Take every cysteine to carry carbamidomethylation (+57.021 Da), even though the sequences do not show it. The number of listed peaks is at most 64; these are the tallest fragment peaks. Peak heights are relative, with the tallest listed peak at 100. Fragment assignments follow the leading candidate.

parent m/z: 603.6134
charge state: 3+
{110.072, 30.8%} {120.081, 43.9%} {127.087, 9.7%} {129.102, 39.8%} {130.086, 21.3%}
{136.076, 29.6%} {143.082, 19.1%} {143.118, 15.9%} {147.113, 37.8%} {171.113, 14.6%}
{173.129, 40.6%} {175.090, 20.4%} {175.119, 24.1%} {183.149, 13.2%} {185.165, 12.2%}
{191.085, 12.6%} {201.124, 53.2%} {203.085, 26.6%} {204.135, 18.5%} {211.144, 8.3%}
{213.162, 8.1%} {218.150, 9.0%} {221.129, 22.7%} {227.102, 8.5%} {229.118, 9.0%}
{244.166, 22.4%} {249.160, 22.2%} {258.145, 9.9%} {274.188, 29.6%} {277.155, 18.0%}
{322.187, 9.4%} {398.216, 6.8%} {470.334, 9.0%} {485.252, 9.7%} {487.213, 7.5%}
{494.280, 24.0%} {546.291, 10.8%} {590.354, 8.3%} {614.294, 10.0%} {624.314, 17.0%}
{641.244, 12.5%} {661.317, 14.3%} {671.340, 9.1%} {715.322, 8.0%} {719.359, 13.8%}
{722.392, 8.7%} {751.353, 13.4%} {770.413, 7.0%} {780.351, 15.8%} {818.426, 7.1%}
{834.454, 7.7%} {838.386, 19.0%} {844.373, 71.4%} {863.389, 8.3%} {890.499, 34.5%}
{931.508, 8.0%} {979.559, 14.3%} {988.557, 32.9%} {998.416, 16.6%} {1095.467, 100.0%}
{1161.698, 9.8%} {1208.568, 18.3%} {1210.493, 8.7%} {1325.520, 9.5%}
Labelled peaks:
- 175.119: y1
- 485.252: y3
- 614.294: y4
- 751.353: y5
- 838.386: y6
- 998.416: y7
- 1095.467: y8
- 1210.493: y9
- 1325.520: y10
- 171.113: b2
- 143.118: a2
- 258.145: GIS internal
- 110.072: H immonium
- 120.081: F immonium
- 136.076: Y immonium
Proposed peptide: LGISLDDPCSHEFYR
Match probability: 0.99
Modifications: only the fixed ones; Monoisotopic mass: 1807.8199 Da; Share of listed intensity explained: 29%; Cleavages seen: 10 of 14; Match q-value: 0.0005

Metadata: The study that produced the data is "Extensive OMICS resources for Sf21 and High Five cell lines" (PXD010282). The study's record names Spodoptera frugiperda and Trichoplusia ni. Sample details: strain: Sf21; material: cells; extract: tryptic peptides, high pH reversed-phase prefractionated; method: MaxQuant Andromeda peak list, HCD FTMS. Digested with trypsin. Peaks come from MaxQuant's processed lists, in which most multiply charged fragments are given as 1+.